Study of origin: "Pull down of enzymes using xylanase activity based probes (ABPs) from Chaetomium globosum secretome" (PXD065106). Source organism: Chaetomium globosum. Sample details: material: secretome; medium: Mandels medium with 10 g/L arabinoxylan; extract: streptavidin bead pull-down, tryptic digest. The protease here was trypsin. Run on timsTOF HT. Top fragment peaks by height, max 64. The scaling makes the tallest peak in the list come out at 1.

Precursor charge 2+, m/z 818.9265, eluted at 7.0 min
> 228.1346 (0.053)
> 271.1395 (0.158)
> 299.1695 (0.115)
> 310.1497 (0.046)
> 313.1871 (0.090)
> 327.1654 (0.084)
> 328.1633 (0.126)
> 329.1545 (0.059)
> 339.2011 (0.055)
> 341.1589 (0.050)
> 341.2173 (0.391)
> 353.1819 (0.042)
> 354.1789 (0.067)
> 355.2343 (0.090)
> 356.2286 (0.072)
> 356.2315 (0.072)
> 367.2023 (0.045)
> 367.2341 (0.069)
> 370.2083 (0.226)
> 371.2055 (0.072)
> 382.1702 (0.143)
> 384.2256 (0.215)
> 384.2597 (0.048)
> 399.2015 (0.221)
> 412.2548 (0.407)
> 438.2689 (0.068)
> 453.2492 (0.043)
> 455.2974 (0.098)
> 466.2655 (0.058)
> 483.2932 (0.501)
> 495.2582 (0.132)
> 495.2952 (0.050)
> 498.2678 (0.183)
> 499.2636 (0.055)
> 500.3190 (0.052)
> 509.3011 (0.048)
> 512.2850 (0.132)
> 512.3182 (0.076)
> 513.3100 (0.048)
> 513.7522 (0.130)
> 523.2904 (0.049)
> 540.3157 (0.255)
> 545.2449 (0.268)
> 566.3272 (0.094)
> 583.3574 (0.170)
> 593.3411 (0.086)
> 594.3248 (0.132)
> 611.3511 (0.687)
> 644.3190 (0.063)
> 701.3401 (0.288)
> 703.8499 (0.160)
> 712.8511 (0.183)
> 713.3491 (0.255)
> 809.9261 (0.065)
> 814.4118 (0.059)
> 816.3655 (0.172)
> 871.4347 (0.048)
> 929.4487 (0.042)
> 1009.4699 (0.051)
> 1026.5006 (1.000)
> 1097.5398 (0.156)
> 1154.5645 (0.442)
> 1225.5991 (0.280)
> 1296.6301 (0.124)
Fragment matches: y10 = 1026.5006, b7 = 611.3511, b5 = 483.2932, y12 = 1154.5645, b4 = 412.2548, b3 = 341.2173, y7 = 701.3401, y13 = 1225.5991, y5 = 545.2449, b6 = 540.3157, y15 2+ M+1 = 713.3491, internal VQAA = 370.2083, y15 2+ = 712.8511, y8 = 816.3655, a7 = 583.3574, y15-H2O 2+ = 703.8499, internal QAA = 271.1395, y11 = 1097.5398, b7-NH3 = 594.3248, y10 2+ = 513.7522, internal QAAG = 328.1633, y14 = 1296.6301, internal VQA = 299.1695, a5 = 455.2974, b7-H2O = 593.3411, a6 = 512.3182, precursor-H2O 2+ = 809.9261, y6 = 644.3190, b5-NH3 = 466.2655, internal GAPI = 339.2011, internal VQ = 228.1346, y10-NH3 = 1009.4699, y3 = 341.1589, b6-NH3 = 523.2904, a4 = 384.2597, y9 = 929.4487
Sequence: IVQAAGAPIDGVGFQGH
P(correct): 0.99
Close rivals: none
PTMs: none; Elemental formula: C73H113N21O22; Calculated mass: 1635.8369 Da; Mass error: +0.9 ppm; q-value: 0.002; Source protein: Beta-xylanase (CHGG_00030, Q2HIC4); Observed mass: 1635.838 Da; Order not fixed by the main ion series: I1-V2, G13-F14, Q15-H17